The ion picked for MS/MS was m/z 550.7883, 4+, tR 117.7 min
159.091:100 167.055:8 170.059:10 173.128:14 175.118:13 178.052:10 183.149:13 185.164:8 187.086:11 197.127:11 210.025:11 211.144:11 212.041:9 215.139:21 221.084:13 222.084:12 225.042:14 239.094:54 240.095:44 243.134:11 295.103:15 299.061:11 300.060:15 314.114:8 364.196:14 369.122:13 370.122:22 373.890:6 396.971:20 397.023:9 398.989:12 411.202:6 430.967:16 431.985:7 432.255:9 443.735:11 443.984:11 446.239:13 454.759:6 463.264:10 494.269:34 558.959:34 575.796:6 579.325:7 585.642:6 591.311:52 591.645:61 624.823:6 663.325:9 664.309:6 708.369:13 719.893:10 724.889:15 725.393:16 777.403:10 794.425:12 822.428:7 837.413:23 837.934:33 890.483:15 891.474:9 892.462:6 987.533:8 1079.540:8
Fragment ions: 175.118 (y1+ +R), 432.255 (y3+ +KE), 579.325 (y4+ +F), 708.369 (y5+ +E), 837.413 (y6+ +E), 1079.540 (y8+ +EI), 724.889 (y11++ +KLQ), 837.934 (y13++ +PE), 558.959 (y13+++), 591.311 (y14+++ +P), 443.735 (y14++++), 243.134 (b2+ +EL), 411.202 (b3-H2O+), 215.139 (a2+), 159.091 (imm(W)), 443.984 (y14++++ 13C), 591.645 (y14+++ 13C), 725.393 (y11++ 13C)
Sequence: ELWPPEKLQEIEEFKER, probability 99%
Modifications: none | Formula: C101H154N24O31 | Monoisotopic mass: 2199.1212 Da | Precursor error: +1.3 ppm | Share of listed intensity explained: 43% | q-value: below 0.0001 | Taxon: Homo sapiens | Observed mass: 2199.124 Da | Residues the ladder does not order: E1-L2, P5-E6, K7-Q9, E10-I11, K15-E16

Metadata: The study covers Homo sapiens and Mus musculus. The digest was prepared with trypsin. The instrument was Q Exactive.